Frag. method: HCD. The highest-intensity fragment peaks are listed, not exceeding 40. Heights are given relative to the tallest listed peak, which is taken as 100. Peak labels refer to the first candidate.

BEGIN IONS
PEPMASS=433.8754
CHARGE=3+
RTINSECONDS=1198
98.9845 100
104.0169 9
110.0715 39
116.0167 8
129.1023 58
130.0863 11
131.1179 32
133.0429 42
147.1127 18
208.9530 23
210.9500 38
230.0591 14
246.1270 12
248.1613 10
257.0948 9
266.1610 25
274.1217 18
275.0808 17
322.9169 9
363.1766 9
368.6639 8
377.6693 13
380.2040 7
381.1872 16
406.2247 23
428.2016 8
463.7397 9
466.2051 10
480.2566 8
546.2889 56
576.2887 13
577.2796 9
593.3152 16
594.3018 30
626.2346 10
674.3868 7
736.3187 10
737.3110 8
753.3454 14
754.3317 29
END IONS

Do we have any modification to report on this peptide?
Yes, specifically carbamidomethylation on C1 and deamidation on N4.

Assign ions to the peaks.
y1 = 147.11, y2 = 248.16, y5 = 546.29, y6 = 674.39, y7++ = 406.22, y8++ = 463.74, b2 = 275.08, b5 = 626.23, b6 = 754.33, b6++ = 377.67, y1-H2O = 129.10, y1-NH3 = 130.09, b6-H2O = 736.32, b6-NH3 = 737.31, b6-H2O++ = 368.66, a1 = 133.04, p-NH3+++ = 428.20, int(N[Deamidated]HK) = 381.19, int(NVN[Deamidated]H) = 466.21, int(VN[Deamidated]HK) = 480.26, H immonium = 110.07

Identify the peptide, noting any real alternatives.
C[Carbamidomethyl]NVN[Deamidated]HKPSNTK, 0.99